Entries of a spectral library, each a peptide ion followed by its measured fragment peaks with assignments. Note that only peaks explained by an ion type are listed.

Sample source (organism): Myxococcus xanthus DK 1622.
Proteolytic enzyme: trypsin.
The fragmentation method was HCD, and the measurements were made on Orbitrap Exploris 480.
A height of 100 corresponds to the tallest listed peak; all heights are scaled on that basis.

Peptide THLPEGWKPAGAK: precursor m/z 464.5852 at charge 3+
275.172 18 y3
352.199 63 b3
407.730 19 y8(2+)
430.903 65 y12(3+)
443.262 100 y5
458.578 16 precursor-H2O(3+)
472.256 13 y9(2+)
520.779 83 y10(2+)
571.359 26 y6
577.329 83 y11(2+)
637.342 24 y12-NH3(2+)
814.456 25 y8
821.406 17 b7
943.494 18 y9
Conf.: 99%